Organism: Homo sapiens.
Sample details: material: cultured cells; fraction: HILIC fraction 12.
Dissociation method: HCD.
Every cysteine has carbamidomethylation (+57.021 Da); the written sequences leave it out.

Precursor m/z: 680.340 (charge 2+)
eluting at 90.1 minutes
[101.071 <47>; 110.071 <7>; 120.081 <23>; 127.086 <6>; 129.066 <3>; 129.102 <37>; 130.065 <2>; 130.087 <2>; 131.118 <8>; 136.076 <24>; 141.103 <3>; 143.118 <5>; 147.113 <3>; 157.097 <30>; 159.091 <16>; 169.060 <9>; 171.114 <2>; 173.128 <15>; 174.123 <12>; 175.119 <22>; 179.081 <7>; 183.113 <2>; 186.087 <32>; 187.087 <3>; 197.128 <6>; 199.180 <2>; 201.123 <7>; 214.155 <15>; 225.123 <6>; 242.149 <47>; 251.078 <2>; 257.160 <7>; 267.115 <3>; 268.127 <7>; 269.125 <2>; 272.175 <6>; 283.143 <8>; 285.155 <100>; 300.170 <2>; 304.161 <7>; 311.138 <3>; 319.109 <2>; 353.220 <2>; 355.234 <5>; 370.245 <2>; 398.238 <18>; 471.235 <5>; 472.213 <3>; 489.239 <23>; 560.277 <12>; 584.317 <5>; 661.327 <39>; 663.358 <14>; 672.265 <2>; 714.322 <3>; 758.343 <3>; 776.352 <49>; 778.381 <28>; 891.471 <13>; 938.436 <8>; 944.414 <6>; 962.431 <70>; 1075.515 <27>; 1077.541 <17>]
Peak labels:
- immonium Q, 101.071
- int AG, 129.066
- a1, 129.102
- b1, 157.097
- immonium W, 159.091
- y1, 175.119
- int GQ, 186.087
- int QL-CO, 214.155
- int QL, 242.149
- a2, 257.160
- b2-NH3, 268.127
- int LW-CO, 272.175
- b2, 285.155
- int LW, 300.170
- y2, 304.161
- a3, 370.245
- b3, 398.238
- y4-H2O, 471.235
- y4-NH3, 472.213
- y4, 489.239
- y5, 560.277
- b4, 584.317
- y6, 661.327
- y7-H2O, 758.343
- y7, 776.352
- y8-H2O, 944.414
- y8, 962.431
- y9, 1075.515
ID: [Carbamyl]-LQLWDTAGQER (very low); else [Carbamyl]-LQIWDTAGQER (very low); else [Carbamyl]-IQLWDTAGQER (very low); else [Carbamyl]-IQIWDTAGQER (very low)
Neutral mass: 1358.665 Da